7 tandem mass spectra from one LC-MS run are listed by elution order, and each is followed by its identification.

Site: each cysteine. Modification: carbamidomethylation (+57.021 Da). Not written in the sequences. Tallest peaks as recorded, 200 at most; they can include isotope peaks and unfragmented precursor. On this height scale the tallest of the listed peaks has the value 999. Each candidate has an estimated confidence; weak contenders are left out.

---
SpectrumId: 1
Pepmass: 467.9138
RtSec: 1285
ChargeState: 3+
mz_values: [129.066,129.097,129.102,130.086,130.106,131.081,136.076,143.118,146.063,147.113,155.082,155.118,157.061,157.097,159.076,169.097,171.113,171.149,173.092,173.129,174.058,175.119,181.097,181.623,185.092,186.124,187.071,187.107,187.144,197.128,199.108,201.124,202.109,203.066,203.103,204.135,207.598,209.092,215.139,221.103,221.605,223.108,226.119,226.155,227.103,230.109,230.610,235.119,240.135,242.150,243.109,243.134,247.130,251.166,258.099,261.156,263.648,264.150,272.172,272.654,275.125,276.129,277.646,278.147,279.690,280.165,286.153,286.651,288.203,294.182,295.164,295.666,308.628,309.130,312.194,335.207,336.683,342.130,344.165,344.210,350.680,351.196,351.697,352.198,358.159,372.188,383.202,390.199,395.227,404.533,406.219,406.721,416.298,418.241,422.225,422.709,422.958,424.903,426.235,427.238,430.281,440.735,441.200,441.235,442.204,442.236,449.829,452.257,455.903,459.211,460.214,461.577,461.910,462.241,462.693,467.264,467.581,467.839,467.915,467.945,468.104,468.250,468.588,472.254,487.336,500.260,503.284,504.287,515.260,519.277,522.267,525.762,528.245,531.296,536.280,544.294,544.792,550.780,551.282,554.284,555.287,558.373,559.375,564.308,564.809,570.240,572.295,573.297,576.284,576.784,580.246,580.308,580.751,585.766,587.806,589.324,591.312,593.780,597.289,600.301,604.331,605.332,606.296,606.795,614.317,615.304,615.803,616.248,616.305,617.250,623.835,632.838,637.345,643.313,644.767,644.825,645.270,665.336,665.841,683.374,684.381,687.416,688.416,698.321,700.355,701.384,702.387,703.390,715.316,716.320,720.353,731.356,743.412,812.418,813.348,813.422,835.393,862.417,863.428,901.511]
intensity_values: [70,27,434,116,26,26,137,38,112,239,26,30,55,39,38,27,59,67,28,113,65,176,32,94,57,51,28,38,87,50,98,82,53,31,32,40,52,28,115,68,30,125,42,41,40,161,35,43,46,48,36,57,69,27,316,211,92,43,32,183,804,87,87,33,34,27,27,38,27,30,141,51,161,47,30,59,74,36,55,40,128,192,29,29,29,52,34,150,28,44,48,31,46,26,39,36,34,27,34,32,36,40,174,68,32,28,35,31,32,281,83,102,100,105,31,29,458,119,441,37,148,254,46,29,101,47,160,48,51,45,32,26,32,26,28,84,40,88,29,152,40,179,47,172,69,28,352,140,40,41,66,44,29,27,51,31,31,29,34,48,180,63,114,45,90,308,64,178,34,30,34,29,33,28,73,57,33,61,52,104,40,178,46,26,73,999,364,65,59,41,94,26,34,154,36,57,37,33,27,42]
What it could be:
* HHPEDVEAALRK [99%]
Calculated monoisotopic mass: 1400.7161 Da; Mass error: +2.5 ppm; Bond coverage: 9 of 11; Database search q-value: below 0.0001; Protein match: Aldo-keto reductase family 1 member A1 (AKR1A1, O70473); Order not fixed by the main ion series: P3-E4, L10-R11
Fragment assignments:
129.10: y1-H2O
130.09: y1-NH3
130.11: y1-H2O isotope
147.11: y1
247.13: a2
275.13: b2
276.13: b2 isotope
279.69: y5^2+
308.63: b5^2+
309.13: b5^2+ isotope
335.21: y6-H2O^2+
342.13: int PED
344.21: y6^2+
358.16: b6^2+
416.30: y3
422.23: y11^3+
441.20: int PEDV
442.20: int PEDV isotope
462.24: parent-NH3^3+
467.92: parent^3+
468.25: parent^3+ isotope
468.59: parent^3+ 2nd isotope
487.34: y4
558.37: y5
559.38: y5 isotope
564.31: y10^2+
564.81: y10^2+ isotope
570.24: int PEDVE
616.25: b5
617.25: b5 isotope
623.84: y11-H2O^2+
632.84: y11^2+
687.42: y6
688.42: y6 isotope
715.32: b6
716.32: b6 isotope
901.51: y8
Likely interfering peptide: HHPSIQPTLEGGK/3 at m/z 467.58, with y2 204.14, y3 261.16, y4 390.20, b4 459.21, y5 503.28, b5 572.30, y6 604.33, b6 700.36, y7 701.38

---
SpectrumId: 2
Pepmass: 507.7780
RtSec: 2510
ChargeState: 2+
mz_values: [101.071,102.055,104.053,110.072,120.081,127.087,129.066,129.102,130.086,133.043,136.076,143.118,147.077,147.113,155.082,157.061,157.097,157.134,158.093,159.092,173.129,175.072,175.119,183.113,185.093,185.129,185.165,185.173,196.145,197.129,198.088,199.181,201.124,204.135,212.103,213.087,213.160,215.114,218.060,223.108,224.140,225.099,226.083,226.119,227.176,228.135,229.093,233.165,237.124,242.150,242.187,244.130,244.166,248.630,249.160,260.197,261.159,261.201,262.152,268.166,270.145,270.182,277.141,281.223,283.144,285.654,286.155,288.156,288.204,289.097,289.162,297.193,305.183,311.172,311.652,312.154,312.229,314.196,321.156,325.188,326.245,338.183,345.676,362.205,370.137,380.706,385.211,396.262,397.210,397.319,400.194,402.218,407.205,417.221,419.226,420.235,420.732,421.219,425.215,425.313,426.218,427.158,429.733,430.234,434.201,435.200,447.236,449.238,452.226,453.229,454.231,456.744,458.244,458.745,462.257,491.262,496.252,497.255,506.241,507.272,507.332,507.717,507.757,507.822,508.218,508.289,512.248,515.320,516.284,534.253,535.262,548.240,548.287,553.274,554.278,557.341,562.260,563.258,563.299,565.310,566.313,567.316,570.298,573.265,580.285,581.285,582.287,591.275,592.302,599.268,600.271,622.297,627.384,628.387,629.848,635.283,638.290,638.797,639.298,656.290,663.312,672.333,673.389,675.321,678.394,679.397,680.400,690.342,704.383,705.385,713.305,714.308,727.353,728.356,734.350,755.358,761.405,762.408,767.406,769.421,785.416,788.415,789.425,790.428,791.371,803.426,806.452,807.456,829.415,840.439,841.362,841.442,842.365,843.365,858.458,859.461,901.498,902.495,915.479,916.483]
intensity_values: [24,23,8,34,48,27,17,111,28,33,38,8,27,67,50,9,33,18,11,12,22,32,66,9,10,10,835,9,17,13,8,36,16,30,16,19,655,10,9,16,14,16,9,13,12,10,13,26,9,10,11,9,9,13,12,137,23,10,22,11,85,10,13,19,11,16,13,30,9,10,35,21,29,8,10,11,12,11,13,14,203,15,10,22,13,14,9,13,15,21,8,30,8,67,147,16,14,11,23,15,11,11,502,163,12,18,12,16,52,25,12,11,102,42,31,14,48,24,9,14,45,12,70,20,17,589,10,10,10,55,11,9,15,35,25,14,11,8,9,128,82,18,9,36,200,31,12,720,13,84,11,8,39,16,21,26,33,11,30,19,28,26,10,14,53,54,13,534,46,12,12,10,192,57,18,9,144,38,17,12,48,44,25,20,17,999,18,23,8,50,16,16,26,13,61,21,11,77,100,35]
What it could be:
* VGPGLESDLK [99%]
Calculated monoisotopic mass: 1013.5393 Da; Mass error: +2.1 ppm; Bond coverage: 7 of 9; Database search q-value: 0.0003; Order not fixed by the main ion series: L5-E6, S7-D8
Fragment assignments:
102.06: Imm-E
129.10: a2
130.09: y1-NH3
147.11: y1
157.10: b2
242.19: y2-H2O
260.20: y2
261.20: y2 isotope
311.17: b4
421.22: y8-NH3^2+
429.73: y8^2+
430.23: y8^2+ isotope
449.24: y9-H2O^2+
458.24: y9^2+
458.75: y9^2+ isotope
462.26: y4
704.38: y6
705.39: y6 isotope
755.36: b8
761.41: y7
762.41: y7 isotope
858.46: y8
859.46: y8 isotope
915.48: y9
916.48: y9 isotope

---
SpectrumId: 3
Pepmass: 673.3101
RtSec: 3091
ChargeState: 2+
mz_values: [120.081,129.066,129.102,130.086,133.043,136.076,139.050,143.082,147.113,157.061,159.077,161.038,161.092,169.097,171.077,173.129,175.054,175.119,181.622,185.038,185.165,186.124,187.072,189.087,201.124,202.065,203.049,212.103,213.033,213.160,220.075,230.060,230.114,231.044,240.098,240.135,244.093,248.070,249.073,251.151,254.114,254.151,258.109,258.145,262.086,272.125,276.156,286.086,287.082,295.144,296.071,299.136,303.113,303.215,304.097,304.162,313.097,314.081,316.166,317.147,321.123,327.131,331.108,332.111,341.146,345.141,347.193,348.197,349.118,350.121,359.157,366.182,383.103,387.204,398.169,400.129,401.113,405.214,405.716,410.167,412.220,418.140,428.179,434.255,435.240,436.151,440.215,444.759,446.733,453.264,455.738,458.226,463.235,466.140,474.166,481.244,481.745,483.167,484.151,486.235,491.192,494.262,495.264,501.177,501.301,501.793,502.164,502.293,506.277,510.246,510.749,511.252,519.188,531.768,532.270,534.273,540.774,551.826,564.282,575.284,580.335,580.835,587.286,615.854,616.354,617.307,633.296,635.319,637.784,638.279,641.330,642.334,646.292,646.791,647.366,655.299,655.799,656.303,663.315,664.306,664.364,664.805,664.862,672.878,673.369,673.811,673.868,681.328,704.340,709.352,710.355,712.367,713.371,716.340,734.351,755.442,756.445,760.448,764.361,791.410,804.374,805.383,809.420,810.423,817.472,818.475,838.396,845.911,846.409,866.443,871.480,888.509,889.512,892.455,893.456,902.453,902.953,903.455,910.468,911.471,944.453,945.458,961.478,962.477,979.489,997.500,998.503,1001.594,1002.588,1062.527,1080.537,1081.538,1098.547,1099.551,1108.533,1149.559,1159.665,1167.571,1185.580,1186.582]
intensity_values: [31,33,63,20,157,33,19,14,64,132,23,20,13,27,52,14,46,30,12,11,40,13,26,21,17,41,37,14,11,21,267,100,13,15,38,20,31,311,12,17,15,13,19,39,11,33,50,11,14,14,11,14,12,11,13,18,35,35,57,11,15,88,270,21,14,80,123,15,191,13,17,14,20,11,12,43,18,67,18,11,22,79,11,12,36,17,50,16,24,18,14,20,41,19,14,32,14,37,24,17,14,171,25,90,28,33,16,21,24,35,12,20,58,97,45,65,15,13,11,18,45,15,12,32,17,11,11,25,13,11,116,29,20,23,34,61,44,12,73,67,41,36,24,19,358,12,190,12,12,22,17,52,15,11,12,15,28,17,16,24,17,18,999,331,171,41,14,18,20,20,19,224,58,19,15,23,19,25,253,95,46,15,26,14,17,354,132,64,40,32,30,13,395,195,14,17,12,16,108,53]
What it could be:
* CSTSTPAFFAEK [99%]
Calculated monoisotopic mass: 1344.6020 Da; Mass error: +2.7 ppm; Bond coverage: 11 of 11; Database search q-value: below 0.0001; Order not fixed by the main ion series: none
Fragment assignments:
120.08: Imm-F
129.10: y1-H2O
130.09: y1-NH3
133.04: a1
147.11: y1
161.09: int ST-CO
169.10: int PA
171.08: int ST-H2O
189.09: int ST
220.08: a2
230.06: b2-H2O
248.07: b2
249.07: b2 isotope
258.15: y2-H2O
276.16: y2
295.14: int FF
316.17: int PAF
321.12: a3
331.11: b3-H2O
332.11: b3-H2O isotope
347.19: y3
348.20: y3 isotope
349.12: b3
350.12: b3 isotope
366.18: int AFF
405.21: y7^2+
405.72: y7^2+ isotope
418.14: b4-H2O
436.15: b4
446.73: y8-H2O^2+
455.74: y8^2+
463.24: int PAFF
494.26: y4
495.26: y4 isotope
519.19: b5-H2O
534.27: int PAFFA
540.77: y10-H2O^2+
641.33: y5
642.33: y5 isotope
663.32: int PAFFAE
664.31: parent-H2O^2+
664.81: parent-H2O^2+ isotope
712.37: y6
713.37: y6 isotope
791.41: y7-H2O
809.42: y7
810.42: y7 isotope
892.46: y8-H2O
893.46: y8-H2O isotope
910.47: y8
911.47: y8 isotope
979.49: y9-H2O
997.50: y9
998.50: y9 isotope
1080.54: y10-H2O
1081.54: y10-H2O isotope
1098.55: y10
1099.55: y10 isotope
1167.57: y11-H2O
1185.58: y11
1186.58: y11 isotope

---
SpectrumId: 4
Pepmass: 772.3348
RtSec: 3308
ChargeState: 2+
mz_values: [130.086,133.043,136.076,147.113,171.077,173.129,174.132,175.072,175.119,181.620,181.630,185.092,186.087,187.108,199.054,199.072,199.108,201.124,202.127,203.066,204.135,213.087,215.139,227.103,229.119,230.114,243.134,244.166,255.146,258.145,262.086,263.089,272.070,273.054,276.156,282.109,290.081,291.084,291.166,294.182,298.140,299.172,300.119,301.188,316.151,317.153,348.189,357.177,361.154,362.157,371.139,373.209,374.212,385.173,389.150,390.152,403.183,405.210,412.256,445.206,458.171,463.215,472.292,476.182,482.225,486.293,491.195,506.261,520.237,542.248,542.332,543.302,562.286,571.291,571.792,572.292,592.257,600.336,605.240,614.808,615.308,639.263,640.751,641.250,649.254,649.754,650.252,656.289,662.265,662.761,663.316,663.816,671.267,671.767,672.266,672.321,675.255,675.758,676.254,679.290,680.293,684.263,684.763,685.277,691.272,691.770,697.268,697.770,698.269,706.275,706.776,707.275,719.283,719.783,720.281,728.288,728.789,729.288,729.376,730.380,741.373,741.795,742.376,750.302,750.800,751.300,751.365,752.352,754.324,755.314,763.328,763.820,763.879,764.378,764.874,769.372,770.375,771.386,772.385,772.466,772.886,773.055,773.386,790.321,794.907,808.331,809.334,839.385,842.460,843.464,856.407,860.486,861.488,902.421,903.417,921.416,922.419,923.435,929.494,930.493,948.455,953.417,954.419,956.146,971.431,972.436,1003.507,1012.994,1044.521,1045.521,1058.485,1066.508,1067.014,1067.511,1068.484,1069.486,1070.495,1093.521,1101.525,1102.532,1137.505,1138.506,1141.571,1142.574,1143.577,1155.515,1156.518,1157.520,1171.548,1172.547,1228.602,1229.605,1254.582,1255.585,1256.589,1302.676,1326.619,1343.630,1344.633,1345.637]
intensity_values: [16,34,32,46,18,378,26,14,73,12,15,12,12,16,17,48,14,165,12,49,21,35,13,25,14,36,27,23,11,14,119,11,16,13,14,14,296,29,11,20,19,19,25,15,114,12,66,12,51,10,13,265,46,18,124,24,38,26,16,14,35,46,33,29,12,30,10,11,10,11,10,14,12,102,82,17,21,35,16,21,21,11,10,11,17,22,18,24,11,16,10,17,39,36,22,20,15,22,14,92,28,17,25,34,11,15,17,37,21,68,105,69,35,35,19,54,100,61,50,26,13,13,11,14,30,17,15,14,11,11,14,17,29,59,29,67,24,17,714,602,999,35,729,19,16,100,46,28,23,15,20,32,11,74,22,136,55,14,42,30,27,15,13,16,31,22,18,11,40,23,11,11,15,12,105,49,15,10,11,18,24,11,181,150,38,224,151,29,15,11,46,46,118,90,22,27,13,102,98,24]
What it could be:
* CEVSFLESEDGSGK [99%]
Calculated monoisotopic mass: 1542.6508 Da; Mass error: +2.7 ppm; Bond coverage: 12 of 13; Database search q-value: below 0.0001; Order not fixed by the main ion series: C1-E2
Fragment assignments:
130.09: y1-NH3
133.04: a1
147.11: y1
187.11: y2-NH3
204.14: y2
262.09: a2
263.09: a2 isotope
272.07: b2-H2O
290.08: b2
291.08: b2 isotope
291.17: y3
298.14: int EVS-H2O
316.15: int EVS
317.15: int EVS isotope
348.19: y4
361.15: a3
362.16: a3 isotope
371.14: b3-H2O
389.15: b3
390.15: b3 isotope
445.21: y5-H2O
458.17: b4-H2O
463.22: y5
476.18: b4
592.26: y6
605.24: b5-H2O
662.27: y7-NH3
679.29: y7
680.29: y7 isotope
763.33: parent-H2O^2+
763.82: parent-NH3^2+
790.32: y8-H2O
808.33: y8
809.33: y8 isotope
921.42: y9
922.42: y9 isotope
1068.48: y10
1069.49: y10 isotope
1070.50: y10 2nd isotope
1137.51: y11-H2O
1138.51: y11-H2O isotope
1155.52: y11
1156.52: y11 isotope
1157.52: y11 2nd isotope
1254.58: y12
1255.59: y12 isotope
1256.59: y12 2nd isotope

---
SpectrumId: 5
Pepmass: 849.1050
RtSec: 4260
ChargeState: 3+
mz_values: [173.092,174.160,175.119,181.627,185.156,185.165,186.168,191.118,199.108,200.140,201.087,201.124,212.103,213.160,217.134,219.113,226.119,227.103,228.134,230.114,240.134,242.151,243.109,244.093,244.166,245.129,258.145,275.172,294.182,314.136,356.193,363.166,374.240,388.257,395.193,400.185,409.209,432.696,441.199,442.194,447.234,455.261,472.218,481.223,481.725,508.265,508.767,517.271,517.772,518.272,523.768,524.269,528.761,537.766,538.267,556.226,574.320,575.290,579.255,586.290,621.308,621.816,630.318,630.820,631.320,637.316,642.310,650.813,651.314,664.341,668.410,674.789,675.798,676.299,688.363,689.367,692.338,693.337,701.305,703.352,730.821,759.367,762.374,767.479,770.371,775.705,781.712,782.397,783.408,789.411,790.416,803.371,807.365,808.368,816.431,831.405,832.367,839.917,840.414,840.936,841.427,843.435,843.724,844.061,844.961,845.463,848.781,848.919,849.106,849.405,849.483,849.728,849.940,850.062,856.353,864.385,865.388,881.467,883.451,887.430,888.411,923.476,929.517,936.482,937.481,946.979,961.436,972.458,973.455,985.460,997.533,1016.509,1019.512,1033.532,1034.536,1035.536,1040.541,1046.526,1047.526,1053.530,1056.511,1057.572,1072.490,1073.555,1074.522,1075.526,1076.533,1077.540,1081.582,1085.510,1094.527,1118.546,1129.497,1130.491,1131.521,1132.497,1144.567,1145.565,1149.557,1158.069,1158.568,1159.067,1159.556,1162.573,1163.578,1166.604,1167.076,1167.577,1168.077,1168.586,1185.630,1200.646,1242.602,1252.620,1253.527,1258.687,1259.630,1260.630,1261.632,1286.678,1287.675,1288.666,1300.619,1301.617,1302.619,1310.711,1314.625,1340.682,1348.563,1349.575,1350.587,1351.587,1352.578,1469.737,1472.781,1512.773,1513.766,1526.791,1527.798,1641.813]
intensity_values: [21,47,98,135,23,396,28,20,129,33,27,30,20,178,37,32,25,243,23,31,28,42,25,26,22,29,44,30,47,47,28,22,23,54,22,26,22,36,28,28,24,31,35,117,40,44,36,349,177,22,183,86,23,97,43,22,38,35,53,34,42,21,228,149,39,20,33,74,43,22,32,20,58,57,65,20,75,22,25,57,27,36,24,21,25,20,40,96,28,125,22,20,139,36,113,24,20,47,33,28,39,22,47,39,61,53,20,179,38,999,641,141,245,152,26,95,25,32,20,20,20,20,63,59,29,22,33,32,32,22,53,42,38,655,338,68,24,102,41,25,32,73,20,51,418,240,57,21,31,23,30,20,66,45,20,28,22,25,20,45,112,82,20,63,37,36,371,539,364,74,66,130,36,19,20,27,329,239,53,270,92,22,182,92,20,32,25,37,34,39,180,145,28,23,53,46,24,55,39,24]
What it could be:
* VIPSQEHLDGPLPEPFTNGEIQK [99%]
Calculated monoisotopic mass: 2544.2860 Da; Mass error: +2.8 ppm; Bond coverage: 13 of 22; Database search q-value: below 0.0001; Order not fixed by the main ion series: V1-I2, S4-L8, G10-L12, G19-E20, Q22-K23
Fragment assignments:
185.17: a2
186.17: a2 isotope
199.11: int PE-CO
213.16: b2
217.13: int PF-CO
227.10: int PE
242.15: int IQ
245.13: int PF
258.15: y2-NH3
275.17: y2
363.17: int FTN
388.26: y3
442.19: int PSQE
508.27: y9-H2O^2+
508.77: y9-H2O^2+ isotope
517.27: y9^2+
517.77: y9^2+ isotope
518.27: y9^2+ 2nd isotope
574.32: y5
579.26: int PSQEH
621.31: y11-H2O^2+
621.82: y11-H2O^2+ isotope
630.32: y11^2+
630.82: y11^2+ isotope
631.32: y11^2+ 2nd isotope
637.32: b6-NH3
688.36: y6
689.37: y6 isotope
692.34: int PSQEHL
693.34: int PSQEHL isotope
789.41: y7
790.42: y7 isotope
843.44: parent-NH3^3+
849.11: parent^3+
936.48: y8
937.48: y8 isotope
1016.51: y9-NH3
1019.51: b9
1033.53: y9
1034.54: y9 isotope
1035.54: y9 2nd isotope
1118.55: y20^2+
1144.57: y10-H2O
1145.57: y10-H2O isotope
1158.07: y21-H2O^2+
1158.57: y21-NH3^2+
1159.07: y21-NH3^2+ isotope
1162.57: y10
1163.58: y10 isotope
1167.08: y21^2+
1167.58: y21^2+ isotope
1168.08: y21^2+ 2nd isotope
1168.59: y21^2+ 3rd isotope
1242.60: y11-NH3
1258.69: a12
1259.63: y11
1260.63: y11 isotope
1261.63: y11 2nd isotope
1286.68: b12
1287.68: b12 isotope
1512.77: b14
1513.77: b14 isotope
1526.79: y14
1527.80: y14 isotope
1641.81: y15

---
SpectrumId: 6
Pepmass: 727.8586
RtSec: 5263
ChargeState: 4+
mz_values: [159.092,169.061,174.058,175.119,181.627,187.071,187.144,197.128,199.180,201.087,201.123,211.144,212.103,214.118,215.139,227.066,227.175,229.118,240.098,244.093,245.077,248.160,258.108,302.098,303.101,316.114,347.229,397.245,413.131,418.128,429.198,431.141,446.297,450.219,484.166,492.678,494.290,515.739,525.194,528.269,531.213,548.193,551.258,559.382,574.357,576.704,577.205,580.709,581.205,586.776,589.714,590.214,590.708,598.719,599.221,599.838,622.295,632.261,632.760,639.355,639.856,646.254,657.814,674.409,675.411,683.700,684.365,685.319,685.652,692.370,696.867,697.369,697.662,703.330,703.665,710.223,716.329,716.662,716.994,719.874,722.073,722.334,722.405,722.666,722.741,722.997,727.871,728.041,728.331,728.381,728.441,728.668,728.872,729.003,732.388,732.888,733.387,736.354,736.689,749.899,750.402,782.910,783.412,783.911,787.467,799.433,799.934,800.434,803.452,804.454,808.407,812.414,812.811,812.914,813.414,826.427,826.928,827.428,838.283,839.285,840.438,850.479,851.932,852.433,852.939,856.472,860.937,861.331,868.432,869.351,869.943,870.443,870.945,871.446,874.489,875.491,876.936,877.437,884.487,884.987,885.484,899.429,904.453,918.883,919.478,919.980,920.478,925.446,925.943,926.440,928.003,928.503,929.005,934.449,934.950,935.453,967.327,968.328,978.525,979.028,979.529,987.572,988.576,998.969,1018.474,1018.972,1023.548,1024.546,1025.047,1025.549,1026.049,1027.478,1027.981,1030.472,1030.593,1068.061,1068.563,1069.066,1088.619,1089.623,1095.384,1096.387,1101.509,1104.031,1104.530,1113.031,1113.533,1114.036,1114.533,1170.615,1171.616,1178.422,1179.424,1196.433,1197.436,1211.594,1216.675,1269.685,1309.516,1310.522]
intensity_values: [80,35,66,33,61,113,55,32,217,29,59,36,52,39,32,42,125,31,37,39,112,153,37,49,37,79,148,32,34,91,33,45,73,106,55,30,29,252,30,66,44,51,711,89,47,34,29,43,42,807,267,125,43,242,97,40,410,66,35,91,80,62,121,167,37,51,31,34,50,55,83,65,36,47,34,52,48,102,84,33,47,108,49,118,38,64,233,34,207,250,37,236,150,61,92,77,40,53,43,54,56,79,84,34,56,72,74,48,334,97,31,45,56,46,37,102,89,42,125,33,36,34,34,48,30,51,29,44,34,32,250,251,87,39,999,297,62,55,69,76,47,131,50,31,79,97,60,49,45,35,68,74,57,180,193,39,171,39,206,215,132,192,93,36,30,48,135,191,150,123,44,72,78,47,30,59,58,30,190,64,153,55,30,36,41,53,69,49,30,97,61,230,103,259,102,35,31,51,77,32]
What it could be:
* [Acetyl]-MEDLDQSPLVSSTADSPSRPPPPPAFK [90%]
Calculated monoisotopic mass: 2907.3960 Da; Mass error: +3.2 ppm; Bond coverage: 13 of 26; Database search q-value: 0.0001; Protein match: Reticulon (Rtn4, A0A9J7J7W4); Order not fixed by the main ion series: E2-D3, D5-Q6, P8-L9, S16-R19, P20-K27
Fragment assignments:
174.06: b1
418.13: b3
531.21: b4
639.36: y12^2+
639.86: y12^2+ isotope
696.87: y13^2+
697.37: y13^2+ isotope
732.39: y14^2+
732.89: y14^2+ isotope
733.39: y14^2+ 2nd isotope
782.91: y15^2+
783.41: y15^2+ isotope
783.91: y15^2+ 2nd isotope
826.43: y16^2+
826.93: y16^2+ isotope
827.43: y16^2+ 2nd isotope
850.48: y8
860.94: y17-H2O^2+
861.33: b7
869.94: y17^2+
870.44: y17^2+ isotope
870.95: y17^2+ 2nd isotope
871.45: y17^2+ 3rd isotope
919.48: y18^2+
919.98: y18^2+ isotope
920.48: y18^2+ 2nd isotope
1024.55: y20^2+
1025.05: y20^2+ isotope
1025.55: y20^2+ 2nd isotope
1026.05: y20^2+ 3rd isotope
1068.06: y21^2+
1068.56: y21^2+ isotope
1069.07: y21^2+ 2nd isotope
Likely interfering peptide: LLTSGIVTQVFPLHDTEALK/3 at m/z 728.08, with b2 227.18, y7 813.41, y9 1023.55, y10 1170.62, y11 1269.69

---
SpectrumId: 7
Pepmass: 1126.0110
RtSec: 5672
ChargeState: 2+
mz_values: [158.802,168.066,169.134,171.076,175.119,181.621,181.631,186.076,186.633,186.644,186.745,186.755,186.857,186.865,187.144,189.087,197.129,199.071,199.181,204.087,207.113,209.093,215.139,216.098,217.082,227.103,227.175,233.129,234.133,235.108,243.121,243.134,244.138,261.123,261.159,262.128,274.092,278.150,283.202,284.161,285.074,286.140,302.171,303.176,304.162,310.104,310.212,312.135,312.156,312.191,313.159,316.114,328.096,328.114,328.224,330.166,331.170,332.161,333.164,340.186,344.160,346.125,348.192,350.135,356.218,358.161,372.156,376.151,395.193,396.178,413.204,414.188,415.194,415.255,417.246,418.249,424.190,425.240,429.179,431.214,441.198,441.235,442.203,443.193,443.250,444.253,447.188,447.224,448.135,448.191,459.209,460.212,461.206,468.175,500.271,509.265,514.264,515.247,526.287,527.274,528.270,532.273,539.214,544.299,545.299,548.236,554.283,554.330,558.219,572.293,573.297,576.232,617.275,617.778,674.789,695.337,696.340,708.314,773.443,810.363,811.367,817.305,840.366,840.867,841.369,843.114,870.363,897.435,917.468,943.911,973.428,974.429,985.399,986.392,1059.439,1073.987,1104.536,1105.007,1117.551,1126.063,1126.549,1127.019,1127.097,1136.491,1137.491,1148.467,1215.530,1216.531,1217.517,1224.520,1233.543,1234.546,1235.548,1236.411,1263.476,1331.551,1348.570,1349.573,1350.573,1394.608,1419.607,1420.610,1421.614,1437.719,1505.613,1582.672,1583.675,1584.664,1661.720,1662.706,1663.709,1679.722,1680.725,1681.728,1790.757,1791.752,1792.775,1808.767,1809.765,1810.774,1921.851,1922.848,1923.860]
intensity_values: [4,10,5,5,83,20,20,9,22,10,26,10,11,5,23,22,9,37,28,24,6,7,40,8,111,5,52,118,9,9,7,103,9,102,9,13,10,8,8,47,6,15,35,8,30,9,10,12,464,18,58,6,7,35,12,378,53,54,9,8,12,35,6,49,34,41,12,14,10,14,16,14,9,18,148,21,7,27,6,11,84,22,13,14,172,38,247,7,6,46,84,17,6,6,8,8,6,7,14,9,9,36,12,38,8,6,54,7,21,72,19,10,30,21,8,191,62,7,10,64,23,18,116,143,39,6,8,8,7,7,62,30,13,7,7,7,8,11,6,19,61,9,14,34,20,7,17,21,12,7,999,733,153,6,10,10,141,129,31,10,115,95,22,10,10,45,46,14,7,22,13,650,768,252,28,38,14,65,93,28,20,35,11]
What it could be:
* DTILEPYADPYYDYDIER [99%]
Calculated monoisotopic mass: 2250.0005 Da; Mass error: +3.1 ppm; Bond coverage: 16 of 17; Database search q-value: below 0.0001; Protein match: Zinc finger CCCH domain-containing protein 18 isoform X1 (Zc3h18, A0A9J7FTE6); Order not fixed by the main ion series: D1-T2
Fragment assignments:
175.12: y1
187.14: int TI-CO
189.09: a2
197.13: int TI-H2O
199.07: b2-H2O
199.18: int IL-CO
207.11: int YA-CO
209.09: int EP-H2O
215.14: int TI
217.08: b2
227.10: int EP
227.18: int IL
233.13: int PY-CO
234.13: int PY-CO isotope
235.11: int YA
243.13: int LE
244.14: int LE isotope
261.12: int PY
262.13: int PY isotope
302.17: a3
303.18: a3 isotope
304.16: y2
310.21: int TIL-H2O
312.16: b3-H2O
313.16: b3-H2O isotope
328.22: int TIL
330.17: b3
331.17: b3 isotope
332.16: int PYA
333.16: int PYA isotope
340.19: int LEP
350.14: int YAD
356.22: int ILE
358.16: int DIE
376.15: int DPY
415.26: a4
417.25: y3
418.25: y3 isotope
424.19: int PYY
425.24: b4-H2O
443.25: b4
444.25: b4 isotope
447.19: int PYAD
448.19: int PYAD isotope
461.21: int EPYA
514.26: y4-H2O
515.25: y4-NH3
532.27: y4
539.21: int DPYY
544.30: a5
545.30: a5 isotope
554.28: b5-H2O
572.29: b5
573.30: b5 isotope
617.28: y9^2+
617.78: y9^2+ isotope
674.79: y10^2+
695.34: y5
696.34: y5 isotope
810.36: y6
811.37: y6 isotope
817.31: int PYYDYD
840.37: y13^2+
840.87: y13^2+ isotope
841.37: y13^2+ 2nd isotope
973.43: y7
974.43: y7 isotope
1136.49: y8
1137.49: y8 isotope
1215.53: y9-H2O
1216.53: y9-H2O isotope
1233.54: y9
1234.55: y9 isotope
1235.55: y9 2nd isotope
1331.55: y10-NH3
1348.57: y10
1349.57: y10 isotope
1350.57: y10 2nd isotope
1419.61: y11
1420.61: y11 isotope
1421.61: y11 2nd isotope
1582.67: y12
1583.68: y12 isotope
1661.72: y13-H2O
1662.71: y13-NH3
1663.71: y13-NH3 isotope
1679.72: y13
1680.73: y13 isotope
1681.73: y13 2nd isotope
1790.76: y14-H2O
1791.75: y14-NH3
1808.77: y14
1809.77: y14 isotope
1810.77: y14 2nd isotope
1921.85: y15
1922.85: y15 isotope
1923.86: y15 2nd isotope

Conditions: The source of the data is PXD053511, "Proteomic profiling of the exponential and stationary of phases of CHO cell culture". Species: Cricetulus griseus. Conditions of this sample: strain: CHO-K1GS (non-antibody producing); material: cell pellet; medium: CD FortiCHO with 4 mM L-glutamine; treatment: cycloheximide before harvest; dose: 100 µg/ml for 5 min; time: 96 h (exponential phase). The digesting enzyme was trypsin. Instrument and fragmentation method: Orbitrap Eclipse, HCD.